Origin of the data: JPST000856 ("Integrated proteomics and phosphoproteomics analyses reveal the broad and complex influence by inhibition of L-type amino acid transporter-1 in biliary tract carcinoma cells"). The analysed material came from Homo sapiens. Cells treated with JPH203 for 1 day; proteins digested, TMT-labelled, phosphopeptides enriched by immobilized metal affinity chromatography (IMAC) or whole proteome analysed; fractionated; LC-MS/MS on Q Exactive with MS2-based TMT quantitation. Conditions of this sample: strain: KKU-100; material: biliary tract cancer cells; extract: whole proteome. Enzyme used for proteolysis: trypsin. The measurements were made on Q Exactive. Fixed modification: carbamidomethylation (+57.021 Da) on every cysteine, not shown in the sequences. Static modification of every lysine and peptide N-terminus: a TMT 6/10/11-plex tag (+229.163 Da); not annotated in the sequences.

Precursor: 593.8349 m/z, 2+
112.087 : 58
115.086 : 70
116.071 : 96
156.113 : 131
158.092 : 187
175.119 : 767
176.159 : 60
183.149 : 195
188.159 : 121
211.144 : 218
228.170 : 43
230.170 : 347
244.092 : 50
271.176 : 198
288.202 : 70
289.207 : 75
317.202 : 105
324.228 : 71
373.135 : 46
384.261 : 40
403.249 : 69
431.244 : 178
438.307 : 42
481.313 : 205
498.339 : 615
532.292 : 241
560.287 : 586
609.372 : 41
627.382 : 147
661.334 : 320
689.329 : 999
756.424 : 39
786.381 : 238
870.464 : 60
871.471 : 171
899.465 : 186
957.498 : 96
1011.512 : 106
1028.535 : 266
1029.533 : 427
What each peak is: 689.329 (b4), 175.119 (y1), 498.339 (y4), 560.287 (b3), 230.170 (whole tag), 661.334 (a4), 532.292 (a3), 786.381 (b5), 211.144 (int PL), 481.313 (y4-NH3), 271.176 (y2-NH3), 183.149 (int PL-CO), 158.092 (y1-NH3), 899.465 (b6), 431.244 (b2), 871.471 (a6), 627.382 (y5), 317.202 (b1), 289.207 (a1), 324.228 (int PLL), 288.202 (y2), 403.249 (a2), 870.464 (y7), 112.087 (imm. R-NH3), 244.092 (int NE), 373.135 (int NEE), 609.372 (y5-H2O), 384.261 (y3-NH3), 756.424 (y6)
Candidate: SNEEPLLR (prob. 99%)
Molecular formula: C48[13C]4H88N13[15N]O17; Monoisotopic mass: 1185.6556 Da; Precursor error: -0.3 ppm; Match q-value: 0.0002; Precursor neutral mass: 1185.655 Da; Order taken from the database: none